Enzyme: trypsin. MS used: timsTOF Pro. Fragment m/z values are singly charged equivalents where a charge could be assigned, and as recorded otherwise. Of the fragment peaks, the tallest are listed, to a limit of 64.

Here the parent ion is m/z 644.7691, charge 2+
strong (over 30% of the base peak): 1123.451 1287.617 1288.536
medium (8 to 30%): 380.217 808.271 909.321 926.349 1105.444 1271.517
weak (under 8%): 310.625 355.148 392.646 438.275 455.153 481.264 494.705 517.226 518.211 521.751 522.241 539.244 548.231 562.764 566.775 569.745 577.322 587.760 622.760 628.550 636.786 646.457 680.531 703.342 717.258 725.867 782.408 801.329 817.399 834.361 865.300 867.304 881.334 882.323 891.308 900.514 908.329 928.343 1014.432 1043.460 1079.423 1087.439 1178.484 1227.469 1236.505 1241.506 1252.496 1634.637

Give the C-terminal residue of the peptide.
Phenylalanine, symbol F.

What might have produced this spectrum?
* SREDC[Carbamidomethyl]C[Carbamidomethyl]TK[hydroxyisobutyryl]F: 0.90

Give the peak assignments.
y2 380.22, y3 481.26, y5 801.33, b6 808.27, b7 909.32, b8 1123.45, b7-H2O 891.31, b8-H2O 1105.44, parent 1288.54

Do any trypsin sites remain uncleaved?
1, located after R2.